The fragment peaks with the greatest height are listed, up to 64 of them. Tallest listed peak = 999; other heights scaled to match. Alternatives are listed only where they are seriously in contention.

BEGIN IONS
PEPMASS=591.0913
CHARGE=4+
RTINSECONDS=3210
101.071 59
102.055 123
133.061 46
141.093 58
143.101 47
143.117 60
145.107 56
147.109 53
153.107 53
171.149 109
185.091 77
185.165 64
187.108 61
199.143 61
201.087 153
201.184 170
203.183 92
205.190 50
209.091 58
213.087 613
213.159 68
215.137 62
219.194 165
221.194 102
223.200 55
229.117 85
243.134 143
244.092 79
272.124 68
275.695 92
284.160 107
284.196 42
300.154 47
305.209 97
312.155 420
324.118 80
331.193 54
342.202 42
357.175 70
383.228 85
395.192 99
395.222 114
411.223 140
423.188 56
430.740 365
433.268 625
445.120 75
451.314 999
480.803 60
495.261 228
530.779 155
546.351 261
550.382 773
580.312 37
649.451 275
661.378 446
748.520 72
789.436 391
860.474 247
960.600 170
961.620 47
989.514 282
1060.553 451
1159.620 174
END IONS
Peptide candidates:
1. [iTRAQ8plex]-QLDQAEAVLEPDVVVK[iTRAQ8plex], very strong
Precursor mass error: -2.2 ppm | Matched intensity: 75% | Bond coverage: 13 of 15 | Order not shown by the fragments: L9-E10, P11-D12
Assigned peaks: [(101.071, "imm. Q"), (102.055, "imm. E"), (171.149, "int VV-CO"), (185.091, "int PD-CO"), (185.165, "int VL-CO"), (199.143, "int VV"), (201.087, "int AE"), (213.087, "int PD"), (213.159, "int VL"), (215.137, "int LE-CO"), (229.117, "int LD"), (243.134, "int LE"), (244.092, "int DQ"), (272.124, "int AEA"), (275.695, "y2(2+)"), (284.196, "int AVL"), (300.154, "int EAV"), (305.209, "cleaved tag"), (312.155, "int PDV"), (342.202, "int VLE"), (357.175, "int LDQ"), (411.223, "int PDVV"), (433.268, "b1"), (451.314, "y1"), (480.803, "y6(2+)"), (546.351, "b2"), (550.382, "y2"), (649.451, "y3"), (661.378, "b3"), (748.520, "y4"), (789.436, "b4"), (860.474, "b5"), (960.600, "y6"), (989.514, "b6"), (1060.553, "b7"), (1159.620, "b8")]

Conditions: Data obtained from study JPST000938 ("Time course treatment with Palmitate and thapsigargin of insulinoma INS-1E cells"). The sample was taken from Rattus rattus. Experimental condition: material: INS-1E insulinoma cells; strain: INS-1E. Enzyme used for proteolysis: trypsin. The fragmentation method was HCD, and the measurements were made on LTQ Orbitrap Velos.